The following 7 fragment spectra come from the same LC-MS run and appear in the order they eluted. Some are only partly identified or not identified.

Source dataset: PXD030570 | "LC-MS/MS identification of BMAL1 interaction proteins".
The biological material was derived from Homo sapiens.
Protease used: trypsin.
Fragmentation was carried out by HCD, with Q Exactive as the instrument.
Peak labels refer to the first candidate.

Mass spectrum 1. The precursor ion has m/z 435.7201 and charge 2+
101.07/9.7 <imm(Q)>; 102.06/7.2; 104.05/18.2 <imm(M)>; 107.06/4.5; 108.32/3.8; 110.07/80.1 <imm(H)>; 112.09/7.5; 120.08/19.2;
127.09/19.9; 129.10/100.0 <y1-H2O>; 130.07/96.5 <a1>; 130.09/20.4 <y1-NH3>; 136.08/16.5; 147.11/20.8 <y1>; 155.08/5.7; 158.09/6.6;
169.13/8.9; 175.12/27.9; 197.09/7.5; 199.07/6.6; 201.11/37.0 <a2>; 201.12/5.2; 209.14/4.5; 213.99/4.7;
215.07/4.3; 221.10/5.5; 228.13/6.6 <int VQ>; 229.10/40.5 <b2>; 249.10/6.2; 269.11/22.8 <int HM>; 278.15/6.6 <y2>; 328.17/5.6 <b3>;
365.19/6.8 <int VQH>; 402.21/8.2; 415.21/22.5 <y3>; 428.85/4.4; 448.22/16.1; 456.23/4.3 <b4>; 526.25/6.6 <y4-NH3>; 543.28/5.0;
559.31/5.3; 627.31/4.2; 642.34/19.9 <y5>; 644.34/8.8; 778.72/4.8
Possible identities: {"(+26.02)-MAVQHMK": 0.85}
Precursor mass error: +0.6 ppm; Matched intensity: 70%; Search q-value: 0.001; Observed mass: 869.426 Da

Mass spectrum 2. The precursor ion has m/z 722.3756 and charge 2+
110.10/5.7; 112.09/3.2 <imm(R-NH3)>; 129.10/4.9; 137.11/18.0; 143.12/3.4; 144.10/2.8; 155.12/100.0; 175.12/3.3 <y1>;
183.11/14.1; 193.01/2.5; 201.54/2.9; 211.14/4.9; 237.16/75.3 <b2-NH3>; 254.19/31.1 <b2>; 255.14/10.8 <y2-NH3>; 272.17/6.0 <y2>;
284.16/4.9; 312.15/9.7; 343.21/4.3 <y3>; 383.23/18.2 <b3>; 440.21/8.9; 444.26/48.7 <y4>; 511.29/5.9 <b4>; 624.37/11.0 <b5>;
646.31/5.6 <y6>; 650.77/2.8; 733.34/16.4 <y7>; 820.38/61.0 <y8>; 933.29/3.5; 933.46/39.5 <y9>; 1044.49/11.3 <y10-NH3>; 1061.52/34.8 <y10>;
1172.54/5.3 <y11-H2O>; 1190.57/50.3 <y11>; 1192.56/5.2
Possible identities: {"(+26.02)-VKEQLSSSDTAPR": 0.80}
Observed mass: 1442.737 Da

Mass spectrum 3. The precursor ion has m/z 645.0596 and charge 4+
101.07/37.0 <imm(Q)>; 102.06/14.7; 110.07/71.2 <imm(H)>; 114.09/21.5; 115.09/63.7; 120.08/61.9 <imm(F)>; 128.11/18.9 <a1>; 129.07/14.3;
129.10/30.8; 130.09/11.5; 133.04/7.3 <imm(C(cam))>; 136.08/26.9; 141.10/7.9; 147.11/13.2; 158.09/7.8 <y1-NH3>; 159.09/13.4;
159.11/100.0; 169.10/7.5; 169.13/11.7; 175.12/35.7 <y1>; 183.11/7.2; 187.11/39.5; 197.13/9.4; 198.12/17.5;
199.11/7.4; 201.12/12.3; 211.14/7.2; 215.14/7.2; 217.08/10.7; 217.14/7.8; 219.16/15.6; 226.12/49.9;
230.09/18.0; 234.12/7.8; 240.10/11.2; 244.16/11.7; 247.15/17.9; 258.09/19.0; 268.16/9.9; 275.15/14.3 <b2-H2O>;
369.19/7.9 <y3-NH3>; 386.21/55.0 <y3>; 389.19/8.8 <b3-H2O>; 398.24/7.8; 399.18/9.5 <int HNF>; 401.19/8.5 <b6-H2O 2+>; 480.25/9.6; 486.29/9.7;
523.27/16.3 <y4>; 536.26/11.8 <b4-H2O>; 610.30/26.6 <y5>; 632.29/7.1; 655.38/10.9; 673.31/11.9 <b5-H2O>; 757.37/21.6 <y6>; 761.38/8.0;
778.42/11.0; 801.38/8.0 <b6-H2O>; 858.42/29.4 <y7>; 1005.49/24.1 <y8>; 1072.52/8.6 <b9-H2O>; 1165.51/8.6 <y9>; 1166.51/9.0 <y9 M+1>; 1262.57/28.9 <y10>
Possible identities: {"(+42.01)-LHNFHQLSAPQPC(+57.02)FTFSHPNR": 0.25}
Observed mass: 2576.209 Da

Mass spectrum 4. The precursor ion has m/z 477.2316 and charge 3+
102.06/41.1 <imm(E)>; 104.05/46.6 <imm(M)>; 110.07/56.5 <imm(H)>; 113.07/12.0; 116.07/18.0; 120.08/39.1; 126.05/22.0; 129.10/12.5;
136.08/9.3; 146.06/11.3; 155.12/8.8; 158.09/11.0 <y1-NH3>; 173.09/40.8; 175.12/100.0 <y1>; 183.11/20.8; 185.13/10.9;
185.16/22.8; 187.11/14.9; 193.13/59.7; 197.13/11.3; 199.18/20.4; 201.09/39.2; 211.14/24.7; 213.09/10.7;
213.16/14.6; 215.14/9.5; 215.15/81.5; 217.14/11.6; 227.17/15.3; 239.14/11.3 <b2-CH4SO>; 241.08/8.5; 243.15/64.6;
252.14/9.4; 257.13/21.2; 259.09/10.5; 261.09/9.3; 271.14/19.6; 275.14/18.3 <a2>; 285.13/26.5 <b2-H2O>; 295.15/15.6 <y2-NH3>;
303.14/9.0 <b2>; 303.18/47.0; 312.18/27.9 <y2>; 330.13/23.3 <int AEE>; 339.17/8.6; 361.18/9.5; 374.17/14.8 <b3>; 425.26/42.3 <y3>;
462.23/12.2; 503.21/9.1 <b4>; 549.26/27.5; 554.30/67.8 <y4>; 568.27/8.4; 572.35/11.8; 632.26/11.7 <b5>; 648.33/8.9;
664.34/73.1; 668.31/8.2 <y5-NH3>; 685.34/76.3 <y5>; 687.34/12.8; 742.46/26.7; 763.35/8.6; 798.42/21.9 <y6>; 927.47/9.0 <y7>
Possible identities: {"(+42.01)-M(+15.99)IAEEIMEIHR": 0.85}
Precursor mass error: -0.8 ppm; Matched intensity: 41%; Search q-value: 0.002; Observed mass: 1428.673 Da

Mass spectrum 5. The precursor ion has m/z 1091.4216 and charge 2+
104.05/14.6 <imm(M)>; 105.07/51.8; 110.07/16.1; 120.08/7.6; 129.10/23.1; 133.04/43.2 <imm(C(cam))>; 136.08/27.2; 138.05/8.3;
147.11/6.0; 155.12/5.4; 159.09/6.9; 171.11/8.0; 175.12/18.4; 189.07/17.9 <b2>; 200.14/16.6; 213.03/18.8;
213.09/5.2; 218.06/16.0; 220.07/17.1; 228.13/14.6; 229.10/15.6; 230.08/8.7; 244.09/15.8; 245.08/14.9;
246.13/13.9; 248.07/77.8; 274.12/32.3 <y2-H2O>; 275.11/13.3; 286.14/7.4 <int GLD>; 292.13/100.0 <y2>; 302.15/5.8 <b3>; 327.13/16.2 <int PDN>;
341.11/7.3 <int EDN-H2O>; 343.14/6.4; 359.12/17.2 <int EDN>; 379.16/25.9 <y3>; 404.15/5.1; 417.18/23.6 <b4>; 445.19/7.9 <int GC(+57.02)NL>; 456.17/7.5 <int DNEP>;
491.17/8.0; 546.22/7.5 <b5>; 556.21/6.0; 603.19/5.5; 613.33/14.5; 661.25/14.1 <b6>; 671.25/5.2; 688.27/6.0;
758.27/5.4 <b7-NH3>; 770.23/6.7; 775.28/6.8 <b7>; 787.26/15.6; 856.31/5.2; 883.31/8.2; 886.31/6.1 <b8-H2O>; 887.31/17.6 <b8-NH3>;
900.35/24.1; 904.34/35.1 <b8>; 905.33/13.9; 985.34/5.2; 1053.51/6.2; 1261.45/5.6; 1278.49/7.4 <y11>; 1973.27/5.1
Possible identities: {"MGLDEDNEPDNEGC(+57.02)NLSC(+57.02)L": 0.99}
Precursor mass error: -0.5 ppm; Matched intensity: 42%; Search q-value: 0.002; Observed mass: 2180.829 Da; Specificity: one end was not made by the enzyme

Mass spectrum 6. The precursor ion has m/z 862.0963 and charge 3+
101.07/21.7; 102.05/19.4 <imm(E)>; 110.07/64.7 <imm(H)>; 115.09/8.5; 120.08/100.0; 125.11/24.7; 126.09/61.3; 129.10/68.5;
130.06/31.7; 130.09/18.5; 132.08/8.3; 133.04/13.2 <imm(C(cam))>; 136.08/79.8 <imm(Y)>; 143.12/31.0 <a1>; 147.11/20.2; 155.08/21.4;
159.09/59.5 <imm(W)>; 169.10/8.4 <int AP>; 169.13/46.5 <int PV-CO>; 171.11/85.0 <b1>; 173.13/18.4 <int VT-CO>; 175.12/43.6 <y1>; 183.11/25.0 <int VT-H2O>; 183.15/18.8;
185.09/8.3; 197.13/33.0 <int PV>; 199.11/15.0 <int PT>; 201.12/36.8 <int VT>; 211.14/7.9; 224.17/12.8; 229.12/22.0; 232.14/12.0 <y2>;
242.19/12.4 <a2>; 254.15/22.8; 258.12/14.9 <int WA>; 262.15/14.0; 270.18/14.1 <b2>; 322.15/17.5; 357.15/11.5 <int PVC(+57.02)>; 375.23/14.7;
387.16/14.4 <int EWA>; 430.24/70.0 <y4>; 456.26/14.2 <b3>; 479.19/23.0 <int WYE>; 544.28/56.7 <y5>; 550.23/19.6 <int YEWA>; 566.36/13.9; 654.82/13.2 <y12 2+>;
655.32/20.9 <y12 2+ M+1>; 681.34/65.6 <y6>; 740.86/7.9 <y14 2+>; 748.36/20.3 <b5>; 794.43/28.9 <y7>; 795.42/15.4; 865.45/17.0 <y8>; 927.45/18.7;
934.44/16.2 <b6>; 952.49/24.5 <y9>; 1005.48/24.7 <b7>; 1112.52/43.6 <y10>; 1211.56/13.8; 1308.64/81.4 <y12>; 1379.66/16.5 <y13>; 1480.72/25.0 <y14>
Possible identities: {"(+42.01)-KVWYEWAVTAPVC(+57.02)SAIHNPTGR": 0.90}
Precursor mass error: -0.8 ppm; Matched intensity: 68%; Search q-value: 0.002; Observed mass: 2583.267 Da

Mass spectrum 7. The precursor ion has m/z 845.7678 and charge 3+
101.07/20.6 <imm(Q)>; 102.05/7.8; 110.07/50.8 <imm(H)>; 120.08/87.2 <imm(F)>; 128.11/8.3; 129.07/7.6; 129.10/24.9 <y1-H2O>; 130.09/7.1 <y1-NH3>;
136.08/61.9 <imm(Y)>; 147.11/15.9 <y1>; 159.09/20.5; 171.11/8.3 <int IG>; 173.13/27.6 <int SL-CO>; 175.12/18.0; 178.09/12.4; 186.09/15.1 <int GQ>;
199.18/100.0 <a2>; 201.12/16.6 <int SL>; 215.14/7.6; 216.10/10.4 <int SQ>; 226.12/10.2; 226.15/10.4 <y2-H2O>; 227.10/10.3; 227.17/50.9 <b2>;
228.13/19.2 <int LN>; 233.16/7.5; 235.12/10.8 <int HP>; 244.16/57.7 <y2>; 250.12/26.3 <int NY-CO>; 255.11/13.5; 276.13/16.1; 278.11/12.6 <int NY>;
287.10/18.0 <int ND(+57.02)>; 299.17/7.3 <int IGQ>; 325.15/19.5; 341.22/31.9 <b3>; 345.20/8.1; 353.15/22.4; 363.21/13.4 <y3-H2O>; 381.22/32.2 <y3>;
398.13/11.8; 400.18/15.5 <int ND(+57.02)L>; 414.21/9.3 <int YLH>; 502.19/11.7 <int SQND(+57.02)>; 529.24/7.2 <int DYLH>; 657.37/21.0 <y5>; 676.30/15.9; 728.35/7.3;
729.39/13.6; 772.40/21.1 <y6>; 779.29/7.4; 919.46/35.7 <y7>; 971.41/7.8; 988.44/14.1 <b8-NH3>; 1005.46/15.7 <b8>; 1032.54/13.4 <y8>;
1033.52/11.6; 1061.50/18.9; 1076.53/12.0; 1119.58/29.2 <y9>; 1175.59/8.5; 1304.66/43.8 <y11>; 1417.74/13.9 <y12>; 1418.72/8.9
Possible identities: {"ILNYSQND(+57.02)LIGQSLFDYLHPK": 0.60}
Observed mass: 2534.282 Da